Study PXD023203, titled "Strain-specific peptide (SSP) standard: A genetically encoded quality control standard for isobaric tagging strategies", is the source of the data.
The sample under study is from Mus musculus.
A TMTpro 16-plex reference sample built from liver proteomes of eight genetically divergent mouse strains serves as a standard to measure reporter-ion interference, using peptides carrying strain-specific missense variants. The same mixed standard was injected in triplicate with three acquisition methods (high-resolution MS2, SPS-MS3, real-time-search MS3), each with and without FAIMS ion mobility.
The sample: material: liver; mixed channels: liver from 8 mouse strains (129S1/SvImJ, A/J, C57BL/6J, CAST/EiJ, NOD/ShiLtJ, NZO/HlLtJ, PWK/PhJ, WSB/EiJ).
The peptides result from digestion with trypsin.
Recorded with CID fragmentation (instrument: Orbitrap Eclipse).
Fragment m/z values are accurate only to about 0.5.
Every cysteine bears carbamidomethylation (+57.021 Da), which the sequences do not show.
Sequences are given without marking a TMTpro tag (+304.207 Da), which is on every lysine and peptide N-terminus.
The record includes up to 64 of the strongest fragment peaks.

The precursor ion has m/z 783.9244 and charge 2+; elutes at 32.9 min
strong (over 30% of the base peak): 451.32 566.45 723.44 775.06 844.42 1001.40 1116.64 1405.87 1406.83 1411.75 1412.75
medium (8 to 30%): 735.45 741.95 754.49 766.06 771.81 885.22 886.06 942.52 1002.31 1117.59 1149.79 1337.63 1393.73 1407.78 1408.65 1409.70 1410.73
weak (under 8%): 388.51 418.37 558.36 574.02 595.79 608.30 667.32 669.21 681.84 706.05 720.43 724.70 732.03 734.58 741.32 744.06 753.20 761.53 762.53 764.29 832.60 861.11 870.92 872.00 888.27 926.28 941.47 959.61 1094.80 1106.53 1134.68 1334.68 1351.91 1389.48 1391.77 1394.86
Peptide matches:
#1 RFDYDDK: 0.99
Modified residues: only the fixed ones
Elemental formula: C58[13C]14H109N13[15N]4O21
Explained intensity: 48%
From protein: Cytochrome P450 2E1 (Cyp2e1, Q05421)
Protein positions: 188-194
Species: Mus musculus
What each peak is:
451.32	y1
566.45	y2
608.30	b2
723.44	b3
775.06	precursor-H2O²⁺
844.42	y4
941.47	y5-H2O
942.52	y5-NH3
959.61	y5
1001.40	b5
1002.31	b5 iso1
1106.53	y6
1116.64	b6
1117.59	b6 iso1